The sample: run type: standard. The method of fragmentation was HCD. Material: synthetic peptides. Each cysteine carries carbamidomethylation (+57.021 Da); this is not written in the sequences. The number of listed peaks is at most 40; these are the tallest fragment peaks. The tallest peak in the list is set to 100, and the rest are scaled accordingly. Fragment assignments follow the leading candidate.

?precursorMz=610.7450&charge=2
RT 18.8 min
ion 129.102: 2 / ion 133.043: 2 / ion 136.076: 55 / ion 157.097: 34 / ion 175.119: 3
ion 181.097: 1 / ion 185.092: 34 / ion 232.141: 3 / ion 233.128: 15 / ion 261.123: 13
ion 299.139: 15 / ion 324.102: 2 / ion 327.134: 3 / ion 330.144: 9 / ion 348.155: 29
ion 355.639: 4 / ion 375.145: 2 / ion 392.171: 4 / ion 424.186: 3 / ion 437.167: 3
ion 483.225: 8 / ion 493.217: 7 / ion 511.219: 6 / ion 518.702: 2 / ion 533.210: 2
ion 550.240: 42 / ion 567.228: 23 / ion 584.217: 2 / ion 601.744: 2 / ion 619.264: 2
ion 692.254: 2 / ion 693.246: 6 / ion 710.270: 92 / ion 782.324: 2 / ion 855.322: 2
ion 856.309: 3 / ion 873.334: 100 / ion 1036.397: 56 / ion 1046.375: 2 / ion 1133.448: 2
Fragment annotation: 175.119 (y1+) | 232.141 (y2+) | 392.171 (y3+) | 493.217 (y4+) | 550.240 (y5+) | 710.270 (y6+) | 355.639 (y6++) | 873.334 (y7+) | 437.167 (y7++) | 1036.397 (y8+) | 518.702 (y8++) | 1133.448 (y9+) | 567.228 (y9++) | 185.092 (b2+) | 348.155 (b3+) | 511.219 (b4+) | 1046.375 (b9+) | 375.145 (y3-NH3+) | 533.210 (y5-NH3+) | 692.254 (y6-H2O+) | 693.246 (y6-NH3+) | 855.322 (y7-H2O+) | 856.309 (y7-NH3+) | 330.144 (b3-H2O+) | 157.097 (a2+) | 483.225 (a4+) | 601.744 (precursor-H2O++) | 233.128 (PY-CO internal) | 261.123 (PY internal) | 299.139 (YY-CO internal) | 324.102 (YC internal) | 327.134 (YY internal) | 424.186 (PYY internal) | 584.217 (PYYC internal) | 133.043 (immonium C(cam)) | 136.076 (immonium Y)
Ranking:
* SPYYCGTCGR	0.99
Mods: only the fixed ones; Elemental formula: C50H73N15O17S2; Calculated mass: 1219.4750 Da; Mass error: +0.3 ppm; Share of listed intensity explained: 99%; Backbone bonds with an ion: 9 of 9